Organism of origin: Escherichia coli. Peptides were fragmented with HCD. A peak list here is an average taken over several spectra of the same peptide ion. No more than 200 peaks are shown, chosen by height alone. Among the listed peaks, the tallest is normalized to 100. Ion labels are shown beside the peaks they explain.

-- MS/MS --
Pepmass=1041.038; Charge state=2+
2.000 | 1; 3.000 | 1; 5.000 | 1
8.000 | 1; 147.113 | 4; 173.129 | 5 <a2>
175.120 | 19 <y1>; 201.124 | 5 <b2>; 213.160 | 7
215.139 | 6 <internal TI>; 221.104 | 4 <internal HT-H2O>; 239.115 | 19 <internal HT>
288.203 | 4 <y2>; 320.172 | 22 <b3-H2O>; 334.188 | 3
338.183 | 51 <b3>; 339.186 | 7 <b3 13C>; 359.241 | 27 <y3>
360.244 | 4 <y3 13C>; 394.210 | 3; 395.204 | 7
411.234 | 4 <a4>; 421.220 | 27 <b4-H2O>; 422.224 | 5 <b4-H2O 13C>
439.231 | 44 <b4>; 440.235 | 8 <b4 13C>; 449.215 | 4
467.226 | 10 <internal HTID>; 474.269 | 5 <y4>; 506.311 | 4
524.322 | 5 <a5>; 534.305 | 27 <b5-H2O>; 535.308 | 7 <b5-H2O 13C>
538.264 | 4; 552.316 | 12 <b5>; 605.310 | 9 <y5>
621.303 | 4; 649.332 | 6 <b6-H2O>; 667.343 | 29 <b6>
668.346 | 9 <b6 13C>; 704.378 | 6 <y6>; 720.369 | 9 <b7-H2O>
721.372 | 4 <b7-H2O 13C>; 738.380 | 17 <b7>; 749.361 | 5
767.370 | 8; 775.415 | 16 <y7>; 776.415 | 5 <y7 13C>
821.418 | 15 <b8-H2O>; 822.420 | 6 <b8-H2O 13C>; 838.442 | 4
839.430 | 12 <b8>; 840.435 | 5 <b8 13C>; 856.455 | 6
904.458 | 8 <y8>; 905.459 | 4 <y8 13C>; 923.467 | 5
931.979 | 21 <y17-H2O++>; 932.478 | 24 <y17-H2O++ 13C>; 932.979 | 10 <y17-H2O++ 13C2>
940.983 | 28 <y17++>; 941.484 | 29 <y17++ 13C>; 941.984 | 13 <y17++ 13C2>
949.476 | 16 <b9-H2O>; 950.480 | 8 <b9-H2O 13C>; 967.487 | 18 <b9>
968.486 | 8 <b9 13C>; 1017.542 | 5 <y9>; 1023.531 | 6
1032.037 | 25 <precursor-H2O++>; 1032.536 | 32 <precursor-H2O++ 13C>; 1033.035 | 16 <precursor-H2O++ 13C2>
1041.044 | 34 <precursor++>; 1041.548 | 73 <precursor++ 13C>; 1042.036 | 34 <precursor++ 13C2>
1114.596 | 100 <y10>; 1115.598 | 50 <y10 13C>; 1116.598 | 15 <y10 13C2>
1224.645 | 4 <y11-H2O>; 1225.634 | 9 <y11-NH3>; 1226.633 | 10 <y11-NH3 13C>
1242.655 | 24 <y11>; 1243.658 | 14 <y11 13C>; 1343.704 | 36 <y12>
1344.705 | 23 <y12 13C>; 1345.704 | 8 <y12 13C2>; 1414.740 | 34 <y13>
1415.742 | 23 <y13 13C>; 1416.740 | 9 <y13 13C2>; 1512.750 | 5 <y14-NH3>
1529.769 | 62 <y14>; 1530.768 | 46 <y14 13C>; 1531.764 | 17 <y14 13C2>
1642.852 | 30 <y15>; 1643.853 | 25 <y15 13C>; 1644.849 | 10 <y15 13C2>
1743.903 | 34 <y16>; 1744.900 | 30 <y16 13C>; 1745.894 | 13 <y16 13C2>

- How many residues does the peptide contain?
  The peptide has 19 residues.

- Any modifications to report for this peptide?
  No modifications to list.

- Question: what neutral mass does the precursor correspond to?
  2080.061 Da [(m/z − 1.00728) × 2].

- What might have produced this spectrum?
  {"SIHTIDATQPLEAVMDAIR": 0.99}

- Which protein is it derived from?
  Thymidylate kinase (tmk, P0A720), residues 183 to 201.

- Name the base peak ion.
  You are looking at y10 at m/z 1114.596, which corresponds to the last 10 residues (PLEAVMDAIR), charge 1+.

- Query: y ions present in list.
  y1, y2, y3, y4, y5, y6, y7, y8, y9, y10, y11, y12, y13, y14, y15, y16 and y17.

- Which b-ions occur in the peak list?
  b2, b3, b4, b5, b6, b7, b8 and b9.